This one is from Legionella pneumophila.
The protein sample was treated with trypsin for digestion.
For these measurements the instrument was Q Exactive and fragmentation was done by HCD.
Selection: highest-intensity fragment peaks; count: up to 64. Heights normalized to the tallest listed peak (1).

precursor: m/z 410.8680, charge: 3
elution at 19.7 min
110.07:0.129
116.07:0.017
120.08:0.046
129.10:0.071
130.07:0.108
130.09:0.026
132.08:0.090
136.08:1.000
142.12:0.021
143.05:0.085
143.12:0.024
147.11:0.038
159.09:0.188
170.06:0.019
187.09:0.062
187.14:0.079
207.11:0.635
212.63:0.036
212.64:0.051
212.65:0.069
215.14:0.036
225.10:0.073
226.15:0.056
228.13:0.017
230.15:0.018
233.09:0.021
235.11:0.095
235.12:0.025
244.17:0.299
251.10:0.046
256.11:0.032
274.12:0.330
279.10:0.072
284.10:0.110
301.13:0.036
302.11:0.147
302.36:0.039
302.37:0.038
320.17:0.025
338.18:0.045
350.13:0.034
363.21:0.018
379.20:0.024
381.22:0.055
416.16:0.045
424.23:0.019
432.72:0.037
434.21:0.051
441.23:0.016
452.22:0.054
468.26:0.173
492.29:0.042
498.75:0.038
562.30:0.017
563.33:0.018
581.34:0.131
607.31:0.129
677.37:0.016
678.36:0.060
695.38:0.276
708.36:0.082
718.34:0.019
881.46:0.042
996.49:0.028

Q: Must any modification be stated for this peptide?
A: No.

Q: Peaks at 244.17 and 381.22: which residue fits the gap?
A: The match is histidine (H): gap 137.05, residue mass 137.06.

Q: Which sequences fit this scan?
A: AYDWNLSHPK (firm, 99%)

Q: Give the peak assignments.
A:
| m/z | ion |
|---|---|
| 110.07 | imm. H |
| 129.10 | y1-H2O |
| 130.09 | y1-NH3 |
| 136.08 | imm. Y |
| 147.11 | y1 |
| 159.09 | imm. W |
| 207.11 | a2 |
| 225.10 | internal-SH |
| 226.15 | y2-H2O |
| 228.13 | internal-NL |
| 235.11 | b2 |
| 235.12 | internal-HP |
| 244.17 | y2 |
| 251.10 | internal-YD-CO |
| 274.12 | internal-DW-CO |
| 279.10 | internal-YD |
| 301.13 | internal-WN |
| 302.11 | internal-DW |
| 320.17 | internal-LSH-H2O |
| 338.18 | internal-LSH |
| 350.13 | b3 |
| 363.21 | y3-H2O |
| 381.22 | y3 |
| 416.16 | internal-DWN |
| 432.72 | y7-NH3++ |
| 441.23 | y7++ |
| 452.22 | internal-NLSH |
| 468.26 | y4 |
| 498.75 | y8++ |
| 563.33 | y5-H2O |
| 581.34 | y5 |
| 677.37 | y6-H2O |
| 678.36 | y6-NH3 |
| 695.38 | y6 |
| 881.46 | y7 |
| 996.49 | y8 |

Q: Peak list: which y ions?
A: y1, y2, y3, y4, y5, y6, y7 and y8.

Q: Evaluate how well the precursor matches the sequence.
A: Calculation gives m/z 410.8683, hence an error of -0.6 ppm.

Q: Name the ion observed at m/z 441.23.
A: The signal at m/z 441.23 corresponds to y7++, namely the last 7 residues (WNLSHPK), charge 2+.